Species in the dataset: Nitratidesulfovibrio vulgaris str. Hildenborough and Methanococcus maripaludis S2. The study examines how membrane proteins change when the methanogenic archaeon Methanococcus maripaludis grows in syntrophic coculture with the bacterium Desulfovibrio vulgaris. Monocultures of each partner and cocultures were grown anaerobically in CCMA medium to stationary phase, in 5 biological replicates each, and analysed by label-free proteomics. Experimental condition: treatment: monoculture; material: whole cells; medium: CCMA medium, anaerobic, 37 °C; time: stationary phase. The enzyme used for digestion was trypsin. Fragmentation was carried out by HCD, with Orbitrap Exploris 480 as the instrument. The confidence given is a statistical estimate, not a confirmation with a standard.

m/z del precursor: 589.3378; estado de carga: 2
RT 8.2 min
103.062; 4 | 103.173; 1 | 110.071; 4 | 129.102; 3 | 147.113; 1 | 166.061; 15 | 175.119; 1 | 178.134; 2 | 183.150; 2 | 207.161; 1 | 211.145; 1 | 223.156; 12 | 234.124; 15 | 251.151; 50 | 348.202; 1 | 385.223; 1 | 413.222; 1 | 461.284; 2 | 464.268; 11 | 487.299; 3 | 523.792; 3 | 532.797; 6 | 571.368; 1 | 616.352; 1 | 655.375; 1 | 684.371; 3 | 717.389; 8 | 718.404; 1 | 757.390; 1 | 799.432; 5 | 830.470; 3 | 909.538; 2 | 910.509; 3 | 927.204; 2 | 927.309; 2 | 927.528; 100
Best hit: LHPITESRPK (confidence 99%)
Molecular formula: C52H88N16O15 | Intensity explained: 79% | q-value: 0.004 | Protein: Bifunctional protein GlmU (MMP1076, Q6LYB5) | Protein positions: 14-23 | Species: Methanococcus maripaludis | Measured neutral mass: 1176.661 Da | Residues whose order the peaks leave open: T5-E6, S7-P9
Matched peaks: [(927.528, "y8"), (251.151, "b2"), (223.156, "a2"), (464.268, "y8²⁺"), (717.389, "y6"), (532.797, "y9²⁺"), (110.071, "immonium H"), (523.792, "y9-H2O²⁺"), (910.509, "y8-NH3"), (487.299, "y4"), (830.470, "y7"), (684.371, "int PITESR"), (129.102, "y1-H2O"), (183.150, "int PI-CO"), (461.284, "b4"), (348.202, "b3"), (211.145, "int PI"), (147.113, "y1")]